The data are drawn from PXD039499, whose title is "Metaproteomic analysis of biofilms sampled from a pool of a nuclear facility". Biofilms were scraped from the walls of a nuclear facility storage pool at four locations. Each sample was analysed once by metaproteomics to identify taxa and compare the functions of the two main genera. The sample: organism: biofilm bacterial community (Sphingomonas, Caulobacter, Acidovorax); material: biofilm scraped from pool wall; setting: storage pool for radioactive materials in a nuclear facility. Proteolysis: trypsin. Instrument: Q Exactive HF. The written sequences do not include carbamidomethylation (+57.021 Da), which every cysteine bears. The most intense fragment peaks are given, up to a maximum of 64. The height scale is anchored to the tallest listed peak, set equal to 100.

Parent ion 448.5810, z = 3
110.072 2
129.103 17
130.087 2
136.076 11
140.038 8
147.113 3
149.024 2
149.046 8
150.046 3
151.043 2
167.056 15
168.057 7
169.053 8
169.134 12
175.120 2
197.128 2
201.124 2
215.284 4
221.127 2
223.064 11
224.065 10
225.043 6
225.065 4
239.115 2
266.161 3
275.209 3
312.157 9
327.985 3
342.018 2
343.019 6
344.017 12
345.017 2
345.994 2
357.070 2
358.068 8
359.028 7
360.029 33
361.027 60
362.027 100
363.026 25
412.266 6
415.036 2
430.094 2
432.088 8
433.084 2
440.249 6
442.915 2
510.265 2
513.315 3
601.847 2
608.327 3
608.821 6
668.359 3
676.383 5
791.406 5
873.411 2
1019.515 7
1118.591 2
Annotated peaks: y1 +K 147.113, y2 +K 275.209, y3 +H 412.266, y4 +T 513.315, y5 +Y 676.383, y6 +D 791.406, y8 +DI 1019.515, y8(2+) 510.265, y9 +V 1118.591, y10(2+) +P 608.327, b4 440.249, b6 +ID 668.359, y1-H2O 129.103, y1-NH3 130.087, precursor-NH3(3+) 442.915, immonium H 110.072, immonium Y 136.076
Possible peptides:
* KPVDIDYTHKK | 90%
PTMs: none
Theoretical neutral mass: 1342.7245 Da
Precursor error: -2.5 ppm